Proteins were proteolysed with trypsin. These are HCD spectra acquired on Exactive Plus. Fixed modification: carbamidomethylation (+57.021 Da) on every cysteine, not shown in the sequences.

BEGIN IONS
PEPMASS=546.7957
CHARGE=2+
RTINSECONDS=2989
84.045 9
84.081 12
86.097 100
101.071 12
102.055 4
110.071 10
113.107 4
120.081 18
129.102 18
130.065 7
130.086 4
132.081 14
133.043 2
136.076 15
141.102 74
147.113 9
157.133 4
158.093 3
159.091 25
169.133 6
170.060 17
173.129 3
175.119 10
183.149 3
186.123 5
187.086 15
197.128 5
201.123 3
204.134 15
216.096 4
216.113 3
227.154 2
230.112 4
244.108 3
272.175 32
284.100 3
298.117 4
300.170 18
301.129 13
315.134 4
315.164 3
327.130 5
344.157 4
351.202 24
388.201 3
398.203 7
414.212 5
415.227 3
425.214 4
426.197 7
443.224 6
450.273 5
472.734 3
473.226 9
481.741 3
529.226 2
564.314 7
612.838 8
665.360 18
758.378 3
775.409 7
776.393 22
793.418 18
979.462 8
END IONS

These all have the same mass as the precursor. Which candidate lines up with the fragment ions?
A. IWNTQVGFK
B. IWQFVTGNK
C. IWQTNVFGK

C, i.e. IWQTNVFGK. Number of matched b and y ions: 6 for A, 5 for B and 8 for C.

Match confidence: near certain
Annotated peaks:
  84.045 immonium Q-17
  84.081 immonium K-17
  86.097 immonium L/I
  101.071 immonium Q
  120.081 immonium F
  129.102 y1-18
  130.086 y1-17
  147.113 y1
  159.091 immonium W
  186.123 y2-18
  204.134 y2
  216.096 internal TN
  230.112 internal QT
  272.175 a2
  300.170 b2
  315.164 internal TNV
  344.157 internal QTN
  351.202 y3
  443.224 internal QTNV
  450.273 y4
  481.741 y8-17^2+
  564.314 y5
  665.360 y6
  775.409 y7-18
  776.393 y7-17
  793.418 y7